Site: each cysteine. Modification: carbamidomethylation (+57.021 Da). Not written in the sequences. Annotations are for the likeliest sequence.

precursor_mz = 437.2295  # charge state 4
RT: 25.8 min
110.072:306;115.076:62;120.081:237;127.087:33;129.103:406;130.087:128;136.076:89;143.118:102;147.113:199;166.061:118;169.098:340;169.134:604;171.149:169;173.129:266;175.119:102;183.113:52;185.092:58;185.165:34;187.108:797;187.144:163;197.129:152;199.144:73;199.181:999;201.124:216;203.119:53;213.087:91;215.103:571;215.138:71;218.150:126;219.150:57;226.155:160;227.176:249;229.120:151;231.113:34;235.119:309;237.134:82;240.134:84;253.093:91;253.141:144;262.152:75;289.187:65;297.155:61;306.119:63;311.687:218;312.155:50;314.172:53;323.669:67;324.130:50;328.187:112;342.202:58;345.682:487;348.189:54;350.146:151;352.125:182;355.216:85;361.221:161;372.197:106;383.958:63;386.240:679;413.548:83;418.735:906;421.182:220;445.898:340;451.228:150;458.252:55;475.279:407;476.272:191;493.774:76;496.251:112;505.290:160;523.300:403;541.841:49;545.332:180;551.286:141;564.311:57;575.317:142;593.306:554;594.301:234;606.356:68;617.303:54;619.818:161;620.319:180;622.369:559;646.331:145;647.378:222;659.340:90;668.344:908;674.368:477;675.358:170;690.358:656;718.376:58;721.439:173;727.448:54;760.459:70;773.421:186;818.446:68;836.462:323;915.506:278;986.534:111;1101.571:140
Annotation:
668.344 y12++
187.108 a2+
690.358 y6+
215.103 b2+
593.306 y5+
345.682 y6++
445.898 y12+++
110.072 imm. H
915.506 y8+
421.182 int(PHDA)
620.319 y11++ 13C
619.818 y11++
350.146 int(PHD)
646.331 int(PHDAPK)
551.286 y10++
1101.571 y10+
496.251 y4+
986.534 y9+
175.119 y1+
659.340 y12-H2O++
136.076 imm. Y
413.548 y11+++
493.774 y9++
818.446 y7+
297.155 y5++
458.252 y8++
617.303 int(PVPHDA)
312.155 b3+
324.130 int(HDA)
Assignment: VDPVPHDAPKPPGYTR
Estimated confidence: secure
Mods: none
Calculated mass: 1744.8897 Da
Intensity explained: 34%
Backbone bonds with an ion: 12 of 15
From protein: Metallophosphoesterase domain-containing protein 1 (MPPED1, O15442)
Position in protein: 76-91
Residues the ladder does not order: V1-D2, G13-T15

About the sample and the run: The sample was obtained from Homo sapiens. For these spectra the fragmentation method was HCD.